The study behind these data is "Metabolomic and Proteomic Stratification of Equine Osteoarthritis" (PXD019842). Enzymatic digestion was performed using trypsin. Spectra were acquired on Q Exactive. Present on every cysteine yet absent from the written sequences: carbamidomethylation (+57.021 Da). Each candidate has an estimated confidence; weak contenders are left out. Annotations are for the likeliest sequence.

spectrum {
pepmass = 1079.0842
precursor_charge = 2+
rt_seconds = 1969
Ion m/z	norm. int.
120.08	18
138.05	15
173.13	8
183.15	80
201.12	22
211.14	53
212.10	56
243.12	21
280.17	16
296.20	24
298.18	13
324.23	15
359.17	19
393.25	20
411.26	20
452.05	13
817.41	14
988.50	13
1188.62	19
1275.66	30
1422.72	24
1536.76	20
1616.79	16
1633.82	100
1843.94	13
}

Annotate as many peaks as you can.
y8 = 988.50 | y10 = 1188.62 | y11 = 1275.66 | y12 = 1422.72 | y13 = 1536.76 | y14 = 1633.82 | y14^2 = 817.41 | y16 = 1843.94 | b2 = 201.12 | b4 = 411.26 | y14-17 = 1616.79 | b3-18 = 296.20 | b4-18 = 393.25 | a2 = 173.13 | LP-28 internal = 183.15 | LP internal = 211.14 | PN internal = 212.10 | SLP-18 internal = 280.17 | SLP internal = 298.18 | LPL internal = 324.23 | PNF internal = 359.17 | immonium F = 120.08

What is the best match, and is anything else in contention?
ISLPLPNFSSLNLRETNLE - 99%

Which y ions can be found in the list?
y8, y10, y11, y12, y13, y14 and y16.

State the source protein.
Vimentin (VIM, F7B5C4), residues 411 to 429; number of other genes with the same peptide: 1.